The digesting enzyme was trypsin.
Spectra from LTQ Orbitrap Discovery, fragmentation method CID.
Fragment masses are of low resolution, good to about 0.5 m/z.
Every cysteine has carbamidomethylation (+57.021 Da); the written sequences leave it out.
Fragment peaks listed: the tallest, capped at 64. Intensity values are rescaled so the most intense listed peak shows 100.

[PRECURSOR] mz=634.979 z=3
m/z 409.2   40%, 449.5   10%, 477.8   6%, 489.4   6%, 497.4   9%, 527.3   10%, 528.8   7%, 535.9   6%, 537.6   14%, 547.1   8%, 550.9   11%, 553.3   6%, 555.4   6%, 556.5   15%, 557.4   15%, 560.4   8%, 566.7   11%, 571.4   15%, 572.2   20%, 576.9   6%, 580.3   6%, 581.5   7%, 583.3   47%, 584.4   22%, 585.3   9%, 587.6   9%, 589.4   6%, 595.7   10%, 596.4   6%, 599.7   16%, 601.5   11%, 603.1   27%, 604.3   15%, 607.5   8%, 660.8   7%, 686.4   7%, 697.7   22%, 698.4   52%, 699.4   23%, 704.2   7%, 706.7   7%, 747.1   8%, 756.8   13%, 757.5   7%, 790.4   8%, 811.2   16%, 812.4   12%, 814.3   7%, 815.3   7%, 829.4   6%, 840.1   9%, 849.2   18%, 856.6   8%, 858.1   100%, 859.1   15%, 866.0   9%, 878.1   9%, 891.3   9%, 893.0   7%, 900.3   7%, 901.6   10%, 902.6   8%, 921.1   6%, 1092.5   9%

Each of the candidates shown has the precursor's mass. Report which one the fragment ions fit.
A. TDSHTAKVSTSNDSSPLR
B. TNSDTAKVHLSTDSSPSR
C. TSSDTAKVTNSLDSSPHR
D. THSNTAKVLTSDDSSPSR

Answer: C
Matched b and y ions by option: 3 for A, 3 for B, 18 for C and 2 for D.

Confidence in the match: 99%
Annotated peaks: y3 = 409.2, y10++ = 557.4, y5 = 583.3, y5 13C = 584.4, y17+++ = 601.5, b13++ = 660.8, y6 = 698.4, y6 13C = 699.4, b14++ = 704.2, y14++ = 756.8, b8 = 790.4, y7 = 811.2, y16++ = 858.1, b9 = 891.3, y17++ = 901.6, b11 = 1092.5